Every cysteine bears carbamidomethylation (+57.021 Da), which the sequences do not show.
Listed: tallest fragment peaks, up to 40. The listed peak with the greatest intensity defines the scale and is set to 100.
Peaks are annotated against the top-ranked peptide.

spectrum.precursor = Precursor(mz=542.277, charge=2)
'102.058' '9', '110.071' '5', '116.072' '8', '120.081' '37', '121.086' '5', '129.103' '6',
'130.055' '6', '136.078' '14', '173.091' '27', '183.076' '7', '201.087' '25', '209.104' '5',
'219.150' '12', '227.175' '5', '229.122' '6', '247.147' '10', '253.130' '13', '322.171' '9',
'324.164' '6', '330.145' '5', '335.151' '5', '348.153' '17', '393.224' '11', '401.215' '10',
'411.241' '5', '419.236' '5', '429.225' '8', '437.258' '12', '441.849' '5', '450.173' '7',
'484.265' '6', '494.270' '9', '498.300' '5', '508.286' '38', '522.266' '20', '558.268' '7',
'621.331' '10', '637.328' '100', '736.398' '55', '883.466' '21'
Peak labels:
m/z 110.071: imm(H)
m/z 116.072: y1
m/z 120.081: imm(F)
m/z 121.086: imm(F) 13C
m/z 173.091: a2
m/z 183.076: b2-18
m/z 201.087: b2
m/z 209.104: internal AH
m/z 253.130: y2
m/z 324.164: y3
m/z 330.145: b3-18
m/z 348.153: b3
m/z 393.224: internal ALAH
m/z 508.286: y5
m/z 637.328: y6
m/z 736.398: y7
m/z 883.466: y8
Best candidate: EAFVEALAHP [0.99]
Modified residues: none | Theoretical neutral mass: 1082.5397 Da | Intensity explained: 67% | Bond coverage: 7 of 9 | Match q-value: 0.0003 | Organism: Cucumis melo | Measured neutral mass: 1082.539 Da | Residues whose order the peaks leave open: E1-A2, A6-L7

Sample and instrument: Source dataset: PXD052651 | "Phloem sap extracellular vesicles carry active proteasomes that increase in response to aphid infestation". This sample is of Cucumis melo var. momordica origin. Sample conditions: material: phloem sap extracellular vesicles. Peptides were generated by digestion with trypsin. Analysis was carried out on TripleTOF 5600.